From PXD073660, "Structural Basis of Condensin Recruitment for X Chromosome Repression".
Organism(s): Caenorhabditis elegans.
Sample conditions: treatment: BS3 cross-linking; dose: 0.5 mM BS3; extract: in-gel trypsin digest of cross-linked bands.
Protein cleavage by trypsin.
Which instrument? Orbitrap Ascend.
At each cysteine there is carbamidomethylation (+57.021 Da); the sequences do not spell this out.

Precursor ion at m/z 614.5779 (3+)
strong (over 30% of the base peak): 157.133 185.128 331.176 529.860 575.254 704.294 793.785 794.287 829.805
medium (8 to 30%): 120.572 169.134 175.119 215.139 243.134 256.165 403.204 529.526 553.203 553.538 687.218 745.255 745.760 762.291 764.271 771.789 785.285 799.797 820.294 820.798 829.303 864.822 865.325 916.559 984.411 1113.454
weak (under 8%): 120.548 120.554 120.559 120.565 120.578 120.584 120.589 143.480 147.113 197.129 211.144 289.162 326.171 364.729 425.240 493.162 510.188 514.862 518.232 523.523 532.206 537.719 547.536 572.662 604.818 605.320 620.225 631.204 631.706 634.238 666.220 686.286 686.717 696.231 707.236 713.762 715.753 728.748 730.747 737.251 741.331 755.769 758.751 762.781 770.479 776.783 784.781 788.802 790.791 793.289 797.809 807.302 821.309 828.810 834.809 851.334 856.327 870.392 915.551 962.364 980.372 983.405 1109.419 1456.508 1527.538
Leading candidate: LAAPVEVEEM(ox)EGDNNR plus an iron(III) ion in place of three protons (+52.911 Da), site not determined 90%
Source protein: Condensin complex subunit dpy-26 (dpy-26, G5EGE9)
Protein positions: 665-680
Organism: Caenorhabditis elegans
Fragment matches:
185.128 b2
157.133 a2
794.287 y13++ 13C
529.860 y13+++ 13C
829.805 y14++ 13C
704.294 y6
575.254 y5
793.785 y13++
529.526 y13+++
256.165 b3
829.303 y14++
553.538 y14+++ 13C
553.203 y14+++
403.204 y3
865.325 y15++ 13C
820.798 y14-NH3++
175.119 y1
820.294 y14-H2O++
745.760 y12++ 13C
864.822 y15++
745.255 y12++
326.171 internal-PVE
686.286 y6-H2O
784.781 y13-H2O++
851.334 y7
631.706 y10++ 13C
518.232 y4
631.204 y10++
289.162 y2
572.662 y9-H2O++
980.372 y8
686.717 y11-H2O++
425.240 internal-PVEV
962.364 y8-H2O